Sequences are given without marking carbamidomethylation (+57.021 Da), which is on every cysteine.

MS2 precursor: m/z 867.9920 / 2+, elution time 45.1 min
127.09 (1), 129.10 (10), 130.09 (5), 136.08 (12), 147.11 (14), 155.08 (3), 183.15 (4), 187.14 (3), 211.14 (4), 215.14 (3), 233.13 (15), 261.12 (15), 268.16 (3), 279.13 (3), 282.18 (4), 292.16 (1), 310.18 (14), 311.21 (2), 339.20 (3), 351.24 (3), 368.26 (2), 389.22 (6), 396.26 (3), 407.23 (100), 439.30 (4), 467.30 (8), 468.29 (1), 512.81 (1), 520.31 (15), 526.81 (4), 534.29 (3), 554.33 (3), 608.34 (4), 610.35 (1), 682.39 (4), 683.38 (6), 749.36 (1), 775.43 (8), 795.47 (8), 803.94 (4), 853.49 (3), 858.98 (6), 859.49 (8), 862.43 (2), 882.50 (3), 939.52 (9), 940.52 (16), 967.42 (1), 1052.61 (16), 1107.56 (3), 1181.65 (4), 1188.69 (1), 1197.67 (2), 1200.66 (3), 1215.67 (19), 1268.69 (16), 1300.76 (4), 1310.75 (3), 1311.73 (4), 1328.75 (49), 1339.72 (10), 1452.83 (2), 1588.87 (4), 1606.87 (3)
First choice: KGPLASQISGLYLPYK
Assignment confidence: 99%
Formula: C82H131N19O22 | Explained intensity: 94% | From protein: 5'-nucleotidase (NT5E, P21589) | Location: 147-162 | Taxon: Homo sapiens
Explained peaks: y1 (147.11), y2 (310.18), y3 (407.23), y4 (520.31), y5 (683.38), y7 (853.49), y8 (940.52), y10 (1181.65), y11 (1268.69), y12 (1339.72), y13 (1452.83), y14^2+ (775.43), y15 (1606.87), y15^2+ (803.94), b4 (396.26), b5 (467.30), b6 (554.33), b7 (682.39), b8 (795.47), b9 (882.50), b10 (939.52), b11 (1052.61), b11^2+ (526.81), b12 (1215.67), b12^2+ (608.34), b13 (1328.75), b15 (1588.87), y1-H2O (129.10), y1-NH3 (130.09), y2-H2O (292.16), y3-H2O (389.22), b12-H2O (1197.67), b13-H2O (1310.75), b13-NH3 (1311.73), a4 (368.26), a5 (439.30), a13 (1300.76), parent-H2O^2+ (858.98), parent-NH3^2+ (859.49), GP-CO internal (127.09), GP internal (155.08), PL-CO internal (183.15), PL internal (211.14), PY-CO internal (233.13), PY internal (261.12), GPL internal (268.16), PLA internal (282.18), GPLA internal (339.20), PLASQI internal (610.35), immonium Y (136.08)

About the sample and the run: Material from Homo sapiens was analysed. Fragmentation: HCD.